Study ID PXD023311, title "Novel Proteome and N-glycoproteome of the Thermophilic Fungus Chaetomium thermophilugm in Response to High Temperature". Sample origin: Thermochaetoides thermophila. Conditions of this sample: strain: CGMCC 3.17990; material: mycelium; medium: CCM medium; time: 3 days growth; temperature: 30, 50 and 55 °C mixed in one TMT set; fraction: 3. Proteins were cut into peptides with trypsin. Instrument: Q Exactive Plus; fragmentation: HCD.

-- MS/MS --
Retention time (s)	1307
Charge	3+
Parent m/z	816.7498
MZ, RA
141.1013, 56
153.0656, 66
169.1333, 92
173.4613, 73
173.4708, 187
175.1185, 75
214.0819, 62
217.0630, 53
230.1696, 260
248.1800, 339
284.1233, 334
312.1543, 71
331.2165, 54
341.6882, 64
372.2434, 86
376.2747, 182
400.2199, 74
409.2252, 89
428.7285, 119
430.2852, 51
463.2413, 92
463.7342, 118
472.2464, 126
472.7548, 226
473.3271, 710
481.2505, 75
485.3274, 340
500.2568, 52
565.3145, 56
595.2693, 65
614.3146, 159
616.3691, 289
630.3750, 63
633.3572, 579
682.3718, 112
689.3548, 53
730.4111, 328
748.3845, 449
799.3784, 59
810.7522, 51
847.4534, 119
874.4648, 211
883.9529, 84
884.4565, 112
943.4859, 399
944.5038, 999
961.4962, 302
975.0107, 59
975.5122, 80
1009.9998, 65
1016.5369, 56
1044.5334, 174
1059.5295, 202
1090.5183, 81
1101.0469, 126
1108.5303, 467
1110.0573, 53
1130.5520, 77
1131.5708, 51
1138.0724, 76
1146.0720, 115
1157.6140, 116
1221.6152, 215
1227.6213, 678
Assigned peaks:
mz,ion
376.2747,y1 +K[+229.1629]
473.3271,y2 +P
633.3572,y3 +C[+57.0215]
748.3845,y4 +D
847.4534,y5 +V
944.5038,y6 +P
472.7548,y6^2+
1059.5295,y7 +D
1227.6213,y9 +PA
614.3146,y9^2+
372.2434,b2 +[+229.1629]-AA
485.3274,b3 +I
616.3691,b4 +M
730.4111,b5 +N
874.4648,b7 +SG
961.4962,b8 +S
1108.5303,b9 +M[+15.9949]
1221.6152,b10 +I
943.4859,b8-H2O
1044.5334,b9-CH4SO
1090.5183,b9-H2O
1157.6140,b10-CH4SO
284.1233,internal PAD
312.1543,internal DPV
595.2693,internal PADPVD
230.1696,tag ion
Matches:
- [+229.1629]-AAIMNSGSM[+15.9949]IPADPVDC[+57.0215]PK[+229.1629] - 0.99
Mods: a TMT 6/10/11-plex tag on the N-terminus, oxidation on M9, carbamidomethylation on C17 and a TMT 6/10/11-plex tag on K19; Calculated monoisotopic mass: 2447.2264 Da; Precursor error: +0.5 ppm; Intensity explained: 71%; Backbone bonds with an ion: 15 of 18; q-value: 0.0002; From protein: Carboxylic ester hydrolase (CTHT_0020750, G0S3E7); Organism: Chaetomium thermophilum; Residues the ladder does not order: A1-A2, S6-G7, P11-A12